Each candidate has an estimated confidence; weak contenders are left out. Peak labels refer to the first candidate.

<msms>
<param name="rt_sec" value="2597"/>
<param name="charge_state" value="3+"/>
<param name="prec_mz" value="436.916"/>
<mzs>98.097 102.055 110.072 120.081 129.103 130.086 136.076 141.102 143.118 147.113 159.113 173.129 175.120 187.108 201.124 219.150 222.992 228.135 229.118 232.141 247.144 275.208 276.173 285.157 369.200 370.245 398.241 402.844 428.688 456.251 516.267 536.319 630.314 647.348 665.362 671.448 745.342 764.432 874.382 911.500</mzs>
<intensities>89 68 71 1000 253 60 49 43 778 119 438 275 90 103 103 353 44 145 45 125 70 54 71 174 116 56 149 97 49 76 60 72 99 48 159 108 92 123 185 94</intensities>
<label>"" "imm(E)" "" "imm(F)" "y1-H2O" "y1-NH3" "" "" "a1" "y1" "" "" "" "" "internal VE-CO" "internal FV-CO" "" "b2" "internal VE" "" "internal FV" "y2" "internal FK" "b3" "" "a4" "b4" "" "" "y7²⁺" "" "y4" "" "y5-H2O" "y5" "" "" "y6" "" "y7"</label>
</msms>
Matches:
1) [Carbamidomethyl]-LGGLFVENFKK | moderate
Measured neutral mass: 1307.726 Da

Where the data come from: The sample was obtained from Verticillium dahliae JR2. The sample: strain: JR2; material: mycelium; medium: simulated xylem medium (liquid); time: 2 days. Peptides were produced with trypsin as the protease. Run on Q Exactive HF, fragmented with HCD.